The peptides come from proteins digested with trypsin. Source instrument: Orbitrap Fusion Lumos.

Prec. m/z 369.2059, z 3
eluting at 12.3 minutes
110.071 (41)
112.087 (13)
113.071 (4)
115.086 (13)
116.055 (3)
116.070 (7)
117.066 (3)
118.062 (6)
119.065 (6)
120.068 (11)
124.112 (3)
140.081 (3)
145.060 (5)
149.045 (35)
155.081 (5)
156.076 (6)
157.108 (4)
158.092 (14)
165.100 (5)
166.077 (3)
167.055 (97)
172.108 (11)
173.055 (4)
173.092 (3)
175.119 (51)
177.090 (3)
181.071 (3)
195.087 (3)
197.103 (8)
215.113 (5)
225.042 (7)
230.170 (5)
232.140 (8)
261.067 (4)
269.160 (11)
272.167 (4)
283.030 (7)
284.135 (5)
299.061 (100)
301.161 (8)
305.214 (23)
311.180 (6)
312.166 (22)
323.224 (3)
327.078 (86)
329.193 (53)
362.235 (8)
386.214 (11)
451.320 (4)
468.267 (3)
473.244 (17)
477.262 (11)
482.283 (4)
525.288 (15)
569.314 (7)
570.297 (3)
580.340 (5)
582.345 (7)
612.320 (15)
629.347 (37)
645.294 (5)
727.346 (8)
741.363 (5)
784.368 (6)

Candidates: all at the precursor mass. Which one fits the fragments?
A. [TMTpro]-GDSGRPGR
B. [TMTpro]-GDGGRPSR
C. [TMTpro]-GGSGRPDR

A ([TMTpro]-GDSGRPGR).

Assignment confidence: 95%
Annotated peaks:
y3	329.193
y1	175.119
y6	629.347
intact tag	305.214
y3-NH3	312.166
y5-NH3	525.288
y6-NH3	612.320
y1-NH3	158.092
imm. R-NH3	112.087
b2	477.262
b1	362.235
y2	232.140
SGR internal	301.161
y7-NH3	727.346
y3-H2O	311.180
y2-NH3	215.113
y3++	165.100
y1-H2O	157.108
y4-NH3	468.267